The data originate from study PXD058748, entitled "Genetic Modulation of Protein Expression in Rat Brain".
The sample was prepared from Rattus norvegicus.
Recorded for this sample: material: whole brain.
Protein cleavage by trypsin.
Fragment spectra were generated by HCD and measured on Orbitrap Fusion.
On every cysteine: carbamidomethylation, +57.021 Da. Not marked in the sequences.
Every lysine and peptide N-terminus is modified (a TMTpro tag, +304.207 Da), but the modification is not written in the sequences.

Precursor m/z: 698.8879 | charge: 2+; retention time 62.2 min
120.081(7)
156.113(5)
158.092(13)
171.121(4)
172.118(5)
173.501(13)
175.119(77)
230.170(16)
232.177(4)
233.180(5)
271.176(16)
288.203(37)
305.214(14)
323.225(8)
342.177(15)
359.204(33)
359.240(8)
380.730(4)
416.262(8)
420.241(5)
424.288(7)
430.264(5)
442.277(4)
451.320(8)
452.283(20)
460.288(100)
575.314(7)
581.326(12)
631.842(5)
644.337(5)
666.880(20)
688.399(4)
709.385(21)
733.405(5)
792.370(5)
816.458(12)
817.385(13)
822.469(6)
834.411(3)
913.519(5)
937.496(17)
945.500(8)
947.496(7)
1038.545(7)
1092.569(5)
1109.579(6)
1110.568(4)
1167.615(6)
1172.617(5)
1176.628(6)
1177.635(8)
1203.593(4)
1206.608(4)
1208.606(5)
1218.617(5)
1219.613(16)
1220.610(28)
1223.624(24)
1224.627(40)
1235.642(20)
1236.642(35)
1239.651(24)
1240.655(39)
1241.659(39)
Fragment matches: {"175.119": "y1", "288.203": "y2", "359.240": "y3", "460.288": "y4", "575.314": "y5", "688.399": "y6", "816.458": "y7", "945.500": "y8", "452.283": "b1", "581.326": "b2", "709.385": "b3", "822.469": "b4", "937.496": "b5", "1038.545": "b6", "1109.579": "b7", "158.092": "y1-NH3", "271.176": "y2-NH3", "442.277": "y4-H2O", "424.288": "a1", "120.081": "imm. F", "305.214": "whole tag"}
Peptide call: FEQLDTAIR
Probability: 99%
Mods: only the fixed ones | Theoretical neutral mass: 1395.7683 Da | Mass error: -5.0 ppm | Explained intensity: 43% | Bond coverage: 8 of 8 | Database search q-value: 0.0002 | Organism: Rattus norvegicus | Neutral mass: 1395.761 Da | Stretches of unproven order: none